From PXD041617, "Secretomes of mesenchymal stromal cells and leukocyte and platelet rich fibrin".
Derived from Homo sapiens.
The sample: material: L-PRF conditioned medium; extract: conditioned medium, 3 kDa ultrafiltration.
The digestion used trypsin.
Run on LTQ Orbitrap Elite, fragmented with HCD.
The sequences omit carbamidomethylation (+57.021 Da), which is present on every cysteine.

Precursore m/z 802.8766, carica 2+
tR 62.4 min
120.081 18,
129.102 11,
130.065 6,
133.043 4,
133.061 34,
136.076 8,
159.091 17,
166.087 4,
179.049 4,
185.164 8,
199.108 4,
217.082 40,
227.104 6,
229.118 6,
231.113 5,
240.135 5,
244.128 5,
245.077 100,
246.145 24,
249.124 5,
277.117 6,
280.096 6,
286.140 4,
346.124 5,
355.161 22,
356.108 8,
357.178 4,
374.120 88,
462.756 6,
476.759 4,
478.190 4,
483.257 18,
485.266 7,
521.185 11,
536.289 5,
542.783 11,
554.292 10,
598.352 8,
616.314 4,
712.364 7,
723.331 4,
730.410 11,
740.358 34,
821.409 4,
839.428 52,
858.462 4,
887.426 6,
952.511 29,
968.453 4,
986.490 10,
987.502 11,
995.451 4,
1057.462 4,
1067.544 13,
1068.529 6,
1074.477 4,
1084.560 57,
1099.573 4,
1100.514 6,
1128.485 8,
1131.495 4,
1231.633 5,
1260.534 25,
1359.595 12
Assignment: DEEFPEQKAGEVIN
Chance of being right: 99%
Runners-up: n/a
Modifications: none | Molecular formula: C69H105N17O27 | Calculated monoisotopic mass: 1603.7366 Da | Backbone bonds with an ion: 11 of 13 | Source protein: Vinculin (VCL, P18206) | Residues: 882-895 | Organism: Homo sapiens | Observed mass: 1603.739 Da
Fragment annotation: 120.08 [Imm-F]; 133.06 [y(1)]; 199.11 [int. PE-CO]; 217.08 [a(2)]; 227.10 [int. PE]; 229.12 [y(2)-NH3]; 245.08 [b(2)]; 246.15 [y(2)]; 249.12 [int. EF-CO]; 277.12 [int. EF]; 286.14 [int. GEV]; 346.12 [a(3)]; 355.16 [int. PEQ]; 356.11 [b(3)-H2O]; 357.18 [int. AGEV]; 374.12 [b(3)]; 483.26 [int. PEQK]; 521.19 [b(4)]; 542.78 [y(10)++]; 554.29 [int. PEQKA]; 616.31 [y(11)++]; 730.41 [y(7)]; 858.46 [y(8)]; 987.50 [y(9)]; 1057.46 [b(9)-NH3]; 1067.54 [y(10)-NH3]; 1074.48 [b(9)]; 1084.56 [y(10)]; 1131.50 [b(10)]; 1231.63 [y(11)]; 1260.53 [b(11)]; 1359.60 [b(12)]